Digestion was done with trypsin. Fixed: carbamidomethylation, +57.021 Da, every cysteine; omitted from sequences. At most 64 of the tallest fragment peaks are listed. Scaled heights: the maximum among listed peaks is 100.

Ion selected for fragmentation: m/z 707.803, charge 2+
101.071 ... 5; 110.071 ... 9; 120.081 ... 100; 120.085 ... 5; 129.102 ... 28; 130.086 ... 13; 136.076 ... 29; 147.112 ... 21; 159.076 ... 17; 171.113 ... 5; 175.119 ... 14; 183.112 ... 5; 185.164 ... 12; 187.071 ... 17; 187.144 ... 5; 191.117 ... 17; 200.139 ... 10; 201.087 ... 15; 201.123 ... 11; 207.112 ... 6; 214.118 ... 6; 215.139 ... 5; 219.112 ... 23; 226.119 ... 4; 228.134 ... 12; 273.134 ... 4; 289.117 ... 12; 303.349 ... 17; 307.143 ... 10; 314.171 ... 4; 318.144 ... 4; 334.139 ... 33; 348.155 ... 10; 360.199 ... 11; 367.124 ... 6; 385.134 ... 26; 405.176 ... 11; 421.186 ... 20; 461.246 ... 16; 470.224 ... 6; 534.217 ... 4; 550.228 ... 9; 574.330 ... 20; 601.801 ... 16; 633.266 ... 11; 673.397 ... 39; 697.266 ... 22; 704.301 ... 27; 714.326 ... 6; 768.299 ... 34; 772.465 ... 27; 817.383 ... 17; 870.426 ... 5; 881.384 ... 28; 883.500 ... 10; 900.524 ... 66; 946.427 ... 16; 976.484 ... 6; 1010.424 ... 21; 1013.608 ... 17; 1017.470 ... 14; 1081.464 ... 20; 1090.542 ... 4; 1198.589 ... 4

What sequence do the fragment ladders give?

The precursor at m/z 707.803 with charge 2+ has a neutral mass of 1413.591 Da.

y ladder from the C-terminus, baseline water + proton = 19.018:
y1 147.112: +128.094 = K
y2 307.143: +160.031 = C(+57.02)
y 421.186: +114.043 = perhaps N, or G + G
y 550.228: +129.042 = E
y 697.266: +147.038 = M(+15.99)
y 768.299: +71.033 = A
y 881.384: +113.085 = L/I
y 1010.424: +129.040 = E
y 1081.464: +71.040 = A
The gap from the last y ion to the whole peptide (MH+) is 333.13, which corresponds to a gap that may be F + W (this step gives no order)

b series, reading in from the N-terminus, initial value a proton (1.007):
b 187.071: +186.064 = a gap that may be W, or A + D, or E + G (this step gives no order)
b 334.139: +147.068 = F
b 405.176: +71.037 = A
b 534.217: +129.041 = E

What the steps support is [gap 186.064]FAELAM[Oxidation]E[gap 114.043]CK; they leave the rest open. I and L are not distinguished.

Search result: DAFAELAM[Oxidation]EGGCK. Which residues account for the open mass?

The gap of 186.064 is DA, calculated 186.064.
The gap of 114.043 is GG, calculated 114.043.
Whole peptide: calculated 1413.590 Da, measured 1413.591.

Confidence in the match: secure
Fragment assignments:
mz,ion
120.081,F immonium
129.102,y_1-H2O
130.086,y_1-NH3
147.112,y_1
159.076,a_2
187.071,b_2
307.143,y_2
314.171,internal AEL
334.139,b_3
348.155,internal FAE
405.176,b_4
421.186,y_4
534.217,b_5
550.228,y_5
633.266,y_6-CH4SO
697.266,y_6
704.301,y_7-CH4SO
768.299,y_7
817.383,y_8-CH4SO
881.384,y_8
946.427,y_9-CH4SO
1010.424,y_9
1017.470,y_10-CH4SO
1081.464,y_10